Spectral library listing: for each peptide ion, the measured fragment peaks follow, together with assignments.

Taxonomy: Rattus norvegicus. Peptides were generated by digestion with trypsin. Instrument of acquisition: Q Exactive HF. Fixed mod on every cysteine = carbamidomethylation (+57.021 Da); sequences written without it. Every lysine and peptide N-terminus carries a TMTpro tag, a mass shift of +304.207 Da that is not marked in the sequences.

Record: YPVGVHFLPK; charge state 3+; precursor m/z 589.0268
(110.071 100) (Imm-H)
(820.487 92) (b(5))
(548.372 87) (y(2))
(957.546 53) (b(6))
(721.420 48) (b(4))
(468.277 34) (b(1))
(661.456 17) (y(3))
(792.493 16) (a(5))
(451.319 16) (y(1))
(1104.615 11) (b(7))
(929.552 11) (a(6))
(808.524 10) (y(4))
(285.134 9) (int(HF))
(664.398 9) (b(3))
(1076.619 7) (a(7))
(380.208 6)
(565.330 6) (b(2))
(305.214 6) (whole tag)
(257.139 5) (int(HF-CO))
(945.583 5) (y(5))
(547.369 5)
(440.282 4) (a(1))
(819.485 4)
(120.081 4) (Imm-F)
(1603.925 4)
(388.235 4)
(388.288 4)
(1297.794 3) (y(9))
(361.213 3)
(274.690 3) (y(2)^2)
(750.430 3)
(230.170 3)
(1607.938 3)
(913.557 3)
(609.352 3) (b(8)^2)
(398.218 3) (int(HFL))
(720.417 3)
(478.776 3)
(467.275 2)
(636.404 2) (a(3))
(637.344 2) (int(PVGVHF))
(392.248 2)
(939.535 2) (b(6)-H2O)
(490.276 2) (int(PVGVH))
(233.180 2)
(325.223 2)
(947.492 2)
(294.156 2) (int(GVH))
(387.236 1)
(1217.696 1) (b(8))
(166.061 1)
(254.150 1) (int(PVG))
(643.446 1) (y(3)-H2O)
(332.703 1)
(530.363 1) (y(2)-H2O)
(1060.573 1)
(1057.560 1)
(353.218 1) (int(PVGV))
(911.544 1)
(232.177 1)
(237.134 1) (int(VH))
(313.130 1)
(1765.071 1) (precursor)
(233.165 1)
Certainty: firm